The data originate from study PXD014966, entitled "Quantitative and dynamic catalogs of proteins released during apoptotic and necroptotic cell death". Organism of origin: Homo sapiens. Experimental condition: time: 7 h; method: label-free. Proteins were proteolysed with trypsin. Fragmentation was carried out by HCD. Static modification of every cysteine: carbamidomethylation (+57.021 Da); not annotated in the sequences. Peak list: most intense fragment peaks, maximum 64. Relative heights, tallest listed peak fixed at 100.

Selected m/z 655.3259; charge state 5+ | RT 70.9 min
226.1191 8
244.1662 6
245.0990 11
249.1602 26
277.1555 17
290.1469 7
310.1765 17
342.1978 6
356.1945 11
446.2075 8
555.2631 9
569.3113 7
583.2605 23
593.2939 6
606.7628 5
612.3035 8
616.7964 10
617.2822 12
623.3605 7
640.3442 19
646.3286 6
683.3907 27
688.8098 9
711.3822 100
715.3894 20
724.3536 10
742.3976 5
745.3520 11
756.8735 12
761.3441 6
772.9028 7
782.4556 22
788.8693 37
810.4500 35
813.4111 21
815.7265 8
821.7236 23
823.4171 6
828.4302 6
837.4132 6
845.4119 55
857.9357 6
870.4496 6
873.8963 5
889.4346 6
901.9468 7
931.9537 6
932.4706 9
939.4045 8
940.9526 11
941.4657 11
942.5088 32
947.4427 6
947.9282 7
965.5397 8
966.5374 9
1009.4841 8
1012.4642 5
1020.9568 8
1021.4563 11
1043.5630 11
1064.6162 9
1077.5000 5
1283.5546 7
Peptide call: VSRPEAAVPGYQHPSEAMNAHTPQFFIYK - 0.90
PTMs: none | Share of listed intensity explained: 45% | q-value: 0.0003 | Source protein: Ubiquitin carboxyl-terminal hydrolase 19 (USP19, O94966) | Residues: 965-993 | Taxon: Homo sapiens
Fragment assignments: y2 = 310.1765; y7 = 942.5088; y8 = 1043.5630; y16++ = 940.9526; y17++ = 1009.4841; y21+++ = 821.7236; b5 = 569.3113; b6 = 640.3442; b7 = 711.3822; b7++ = 356.1945; b8 = 810.4500; y4-NH3++ = 277.1555; y6-NH3 = 828.4302; y16-H2O++ = 931.9537; a7 = 683.3907; a8 = 782.4556; internal PGYQ = 446.2075; internal PGYQH = 583.2605